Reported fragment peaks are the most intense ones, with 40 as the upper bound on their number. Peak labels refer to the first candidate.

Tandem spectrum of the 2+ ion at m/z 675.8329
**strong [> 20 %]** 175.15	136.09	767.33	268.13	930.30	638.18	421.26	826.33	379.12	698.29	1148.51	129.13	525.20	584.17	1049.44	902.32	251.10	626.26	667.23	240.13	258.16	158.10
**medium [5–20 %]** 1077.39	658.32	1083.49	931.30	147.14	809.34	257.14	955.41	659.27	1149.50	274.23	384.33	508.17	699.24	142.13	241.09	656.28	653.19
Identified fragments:
| m/z | ion |
|---|---|
| 175.15 | y1 +R |
| 274.23 | y2 +V |
| 421.26 | y3 +F |
| 584.17 | y4 +Y |
| 698.29 | y5 +N |
| 826.33 | y6 +Q |
| 955.41 | y7 +E |
| 1083.49 | y8 +Q |
| 268.13 | b2 +(-17.03)-QR |
| 525.20 | b4 +QE |
| 653.19 | b5 +Q |
| 767.33 | b6 +N |
| 384.33 | b6++ |
| 930.30 | b7 +Y |
| 1077.39 | b8 +F |
| 158.10 | y1-NH3 |
| 257.14 | y2-NH3 |
| 809.34 | y6-NH3 |
| 251.10 | b2-NH3 |
| 379.12 | b3-NH3 |
| 508.17 | b4-NH3 |
| 240.13 | a2 |
| 1049.44 | a8 |
| 1148.51 | a9 |
| 136.09 | imm Y |
| 699.24 | y5 iso1 |
| 931.30 | b7 iso1 |
Possible identities:
* (-17.03)-QRQEQNYFVR [firm, 99%]
Mass error: +2.7 ppm | Intensity explained: 74% | Bond coverage: 8 of 9 | Protein: Perilipin-3 (Plin3, Q9DBG5) | Species: Mus musculus | Stretches of unproven order: Q1-R2

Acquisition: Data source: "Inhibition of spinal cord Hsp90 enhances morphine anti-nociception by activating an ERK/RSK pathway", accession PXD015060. The sample was sourced from Mus musculus. Experimental condition: material: spinal cord lysate; extract: SDS-PAGE gel slice, in-gel trypsin digest. Instrument: Orbitrap Fusion Lumos. Fragment m/z values are accurate only to about 0.5.